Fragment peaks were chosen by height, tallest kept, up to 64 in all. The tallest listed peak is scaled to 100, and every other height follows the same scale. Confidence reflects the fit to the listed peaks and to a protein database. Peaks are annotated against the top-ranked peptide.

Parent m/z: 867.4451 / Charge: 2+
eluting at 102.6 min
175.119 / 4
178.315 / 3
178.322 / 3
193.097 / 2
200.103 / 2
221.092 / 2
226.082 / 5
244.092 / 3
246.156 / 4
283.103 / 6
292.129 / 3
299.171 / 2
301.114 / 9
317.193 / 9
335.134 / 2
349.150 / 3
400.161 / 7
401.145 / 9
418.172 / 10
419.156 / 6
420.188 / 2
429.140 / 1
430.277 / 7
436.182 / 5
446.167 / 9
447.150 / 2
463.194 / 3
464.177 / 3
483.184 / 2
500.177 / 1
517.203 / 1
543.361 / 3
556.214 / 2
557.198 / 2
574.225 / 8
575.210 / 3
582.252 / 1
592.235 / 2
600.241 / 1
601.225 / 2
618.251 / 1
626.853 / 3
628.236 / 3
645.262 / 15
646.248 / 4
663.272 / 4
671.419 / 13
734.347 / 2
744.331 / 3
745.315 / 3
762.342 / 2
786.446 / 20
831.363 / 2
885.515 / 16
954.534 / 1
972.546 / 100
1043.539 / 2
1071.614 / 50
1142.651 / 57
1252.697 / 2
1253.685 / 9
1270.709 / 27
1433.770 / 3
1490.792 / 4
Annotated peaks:
m/z 175.119: y1
m/z 246.156: y2
m/z 317.193: y3
m/z 430.277: y4
m/z 543.361: y5
m/z 671.419: y6
m/z 786.446: y7
m/z 885.515: y8
m/z 972.546: y9
m/z 1071.614: y10
m/z 1142.651: y11
m/z 1270.709: y12
m/z 1433.770: y13
m/z 1490.792: y14
m/z 244.092: b2
m/z 301.114: b3
m/z 464.177: b4
m/z 592.235: b5
m/z 663.272: b6
m/z 762.342: b7
m/z 954.534: y9-H2O
m/z 1252.697: y12-H2O
m/z 1253.685: y12-NH3
m/z 626.853: y12-H2O(2+)
m/z 226.082: b2-H2O
m/z 283.103: b3-H2O
m/z 446.167: b4-H2O
m/z 447.150: b4-NH3
m/z 574.225: b5-H2O
m/z 575.210: b5-NH3
m/z 645.262: b6-H2O
m/z 646.248: b6-NH3
m/z 744.331: b7-H2O
m/z 745.315: b7-NH3
m/z 831.363: b8-H2O
m/z 436.182: a4
m/z 734.347: a7
m/z 193.097: internal-GY-CO
m/z 200.103: internal-QA
m/z 221.092: internal-GY
m/z 292.129: internal-YQ
m/z 299.171: internal-QAV
m/z 335.134: internal-NGY
m/z 349.150: internal-GYQ
m/z 420.188: internal-GYQA
m/z 463.194: internal-NGYQ
Peptide: ENGYQAVSVDQILAAR
Confidence: 0.99
Theoretical neutral mass: 1732.8744 Da; Precursor mass error: +0.7 ppm; Intensity explained: 88%; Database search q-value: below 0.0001

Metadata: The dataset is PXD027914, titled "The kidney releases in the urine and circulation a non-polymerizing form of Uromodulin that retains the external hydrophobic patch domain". Sample conditions: organism: Homo sapiens; method: Orbitrap Fusion Lumos, trypsin digest, EThcD. Digest: trypsin. Peptide fragmentation: HCD.